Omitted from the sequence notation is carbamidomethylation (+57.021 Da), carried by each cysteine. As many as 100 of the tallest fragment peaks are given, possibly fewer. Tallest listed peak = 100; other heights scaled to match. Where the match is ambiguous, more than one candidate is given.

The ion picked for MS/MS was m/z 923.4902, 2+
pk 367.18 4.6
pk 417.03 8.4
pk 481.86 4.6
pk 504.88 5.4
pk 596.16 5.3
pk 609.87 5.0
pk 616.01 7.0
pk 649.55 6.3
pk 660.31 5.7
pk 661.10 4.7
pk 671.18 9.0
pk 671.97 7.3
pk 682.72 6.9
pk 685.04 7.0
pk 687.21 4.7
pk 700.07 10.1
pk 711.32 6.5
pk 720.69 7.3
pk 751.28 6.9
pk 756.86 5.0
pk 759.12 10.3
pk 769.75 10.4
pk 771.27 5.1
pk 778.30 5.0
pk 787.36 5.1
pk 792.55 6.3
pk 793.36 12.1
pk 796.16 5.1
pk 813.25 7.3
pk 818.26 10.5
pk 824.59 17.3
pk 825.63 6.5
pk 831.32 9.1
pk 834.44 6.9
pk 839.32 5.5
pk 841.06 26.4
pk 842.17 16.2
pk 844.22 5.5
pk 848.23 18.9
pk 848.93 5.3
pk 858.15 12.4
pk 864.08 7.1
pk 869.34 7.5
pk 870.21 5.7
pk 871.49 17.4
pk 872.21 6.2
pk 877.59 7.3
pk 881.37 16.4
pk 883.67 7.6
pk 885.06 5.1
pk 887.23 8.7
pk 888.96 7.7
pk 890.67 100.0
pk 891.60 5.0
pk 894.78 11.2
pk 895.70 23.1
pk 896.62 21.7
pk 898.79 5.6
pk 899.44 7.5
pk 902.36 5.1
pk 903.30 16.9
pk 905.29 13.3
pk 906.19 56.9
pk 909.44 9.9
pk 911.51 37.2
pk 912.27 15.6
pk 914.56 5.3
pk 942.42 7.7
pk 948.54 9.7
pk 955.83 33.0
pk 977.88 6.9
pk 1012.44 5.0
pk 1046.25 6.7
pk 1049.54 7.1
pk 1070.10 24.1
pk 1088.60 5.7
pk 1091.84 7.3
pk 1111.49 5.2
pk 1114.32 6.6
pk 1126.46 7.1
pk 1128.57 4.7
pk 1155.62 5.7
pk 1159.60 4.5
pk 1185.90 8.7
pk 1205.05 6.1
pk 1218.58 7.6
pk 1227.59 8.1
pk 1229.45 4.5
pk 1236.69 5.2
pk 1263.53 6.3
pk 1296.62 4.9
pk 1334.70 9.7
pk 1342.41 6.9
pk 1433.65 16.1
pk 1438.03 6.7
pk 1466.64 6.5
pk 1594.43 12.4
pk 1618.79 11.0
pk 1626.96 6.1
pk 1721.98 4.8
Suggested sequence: NLANPTALMLSAVMMLR
Probability: 0.90
Calculated monoisotopic mass: 1844.9675 Da | Mass error: -0.9 ppm | Share of listed intensity explained: 5% | Bonds covered: 4 of 16 | Measured neutral mass: 1844.966 Da
What each peak is:
909.44	b9-NH3
1126.46	b11
1218.58	y11-NH3
1296.62	b13
1433.65	y13
1618.79	y15

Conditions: The proteins were cleaved with trypsin. Fragmentation | CID. Fragment masses are of low resolution, good to about 0.5 m/z.